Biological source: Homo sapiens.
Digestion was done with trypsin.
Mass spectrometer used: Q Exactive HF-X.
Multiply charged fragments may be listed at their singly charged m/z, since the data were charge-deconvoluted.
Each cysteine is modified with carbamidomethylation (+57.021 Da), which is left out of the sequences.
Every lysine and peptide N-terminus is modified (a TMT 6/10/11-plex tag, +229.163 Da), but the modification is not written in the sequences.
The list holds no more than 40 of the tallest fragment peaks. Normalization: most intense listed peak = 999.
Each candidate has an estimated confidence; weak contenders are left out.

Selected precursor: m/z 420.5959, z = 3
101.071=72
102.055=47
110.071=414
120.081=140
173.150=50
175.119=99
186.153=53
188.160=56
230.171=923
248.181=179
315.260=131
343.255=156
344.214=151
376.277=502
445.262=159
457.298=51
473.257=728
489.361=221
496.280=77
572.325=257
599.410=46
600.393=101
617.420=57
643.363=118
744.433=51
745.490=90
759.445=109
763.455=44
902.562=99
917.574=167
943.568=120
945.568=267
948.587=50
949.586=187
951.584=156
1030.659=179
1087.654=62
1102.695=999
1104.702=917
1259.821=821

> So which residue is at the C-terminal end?
K, lysine.

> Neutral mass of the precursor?
With 1.00728 as the proton mass, (m/z − 1.00728) × 3 = 1258.766 Da.

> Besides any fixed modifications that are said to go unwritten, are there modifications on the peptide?
Nope.

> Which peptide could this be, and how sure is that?
NEVAQLK, almost certain, 99%

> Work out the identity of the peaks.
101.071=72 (imm Q)
102.055=47 (imm E)
110.071=414 (?)
120.081=140 (?)
173.150=50 (?)
175.119=99 (?)
186.153=53 (?)
188.160=56 (?)
230.171=923 (cleaved tag)
248.181=179 (?)
315.260=131 (?)
343.255=156 (?)
344.214=151 (b1)
376.277=502 (y1)
445.262=159 (a2)
457.298=51 (?)
473.257=728 (b2)
489.361=221 (y2)
496.280=77 (?)
572.325=257 (b3)
599.410=46 (y3-H2O)
600.393=101 (y3-NH3)
617.420=57 (y3)
643.363=118 (b4)
744.433=51 (?)
745.490=90 (?)
759.445=109 (?)
763.455=44 (?)
902.562=99 (?)
917.574=167 (?)
943.568=120 (?)
945.568=267 (?)
948.587=50 (?)
949.586=187 (?)
951.584=156 (?)
1030.659=179 (?)
1087.654=62 (?)
1102.695=999 (?)
1104.702=917 (?)
1259.821=821 (?)